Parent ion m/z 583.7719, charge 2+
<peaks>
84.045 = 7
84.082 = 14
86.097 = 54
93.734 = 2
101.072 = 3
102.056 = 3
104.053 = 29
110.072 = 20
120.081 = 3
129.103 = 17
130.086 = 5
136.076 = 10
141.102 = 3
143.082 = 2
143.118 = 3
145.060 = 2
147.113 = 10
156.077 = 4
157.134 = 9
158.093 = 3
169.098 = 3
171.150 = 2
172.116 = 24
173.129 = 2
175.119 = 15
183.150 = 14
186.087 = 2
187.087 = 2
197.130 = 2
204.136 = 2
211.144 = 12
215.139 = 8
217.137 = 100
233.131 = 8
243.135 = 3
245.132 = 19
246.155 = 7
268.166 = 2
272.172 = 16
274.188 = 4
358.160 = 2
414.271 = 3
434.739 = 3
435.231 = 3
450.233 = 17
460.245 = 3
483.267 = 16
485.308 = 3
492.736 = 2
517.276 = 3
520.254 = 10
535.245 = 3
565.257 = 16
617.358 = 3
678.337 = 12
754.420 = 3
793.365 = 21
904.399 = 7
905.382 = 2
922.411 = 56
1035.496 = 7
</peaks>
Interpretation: MIEDLDSSTR (very high)
Mods: none | Elemental formula: C46H79N13O20S | Precursor error: +0.6 ppm | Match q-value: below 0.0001 | Taxon: Paracoccus denitrificans | Measured neutral mass: 1165.529 Da
Fragment ions: y1 175.12; y4 450.23; y5 565.26; y6 678.34; y7 793.37; y8 922.41; y9 1035.50; b2 245.13; y1-NH3 158.09; y8-H2O 904.40; y8-NH3 905.38; a2 217.14; int. IE-CO 215.14; int. IE 243.14; int. IED 358.16; immonium E-H2O 84.05; immonium L/I 86.10; immonium E 102.06; immonium M 104.05

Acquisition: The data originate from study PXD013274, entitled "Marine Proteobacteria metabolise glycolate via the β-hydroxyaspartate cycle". The sample was sourced from Paracoccus denitrificans PD1222. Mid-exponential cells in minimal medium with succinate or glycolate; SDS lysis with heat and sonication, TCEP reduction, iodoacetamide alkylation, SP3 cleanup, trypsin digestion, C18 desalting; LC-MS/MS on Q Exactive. Sample conditions: strain: PD1222; material: cells; time: mid-exponential phase; extract: SDS lysate, tryptic peptides (SP3). Enzyme: trypsin. The measurements were made on Q Exactive.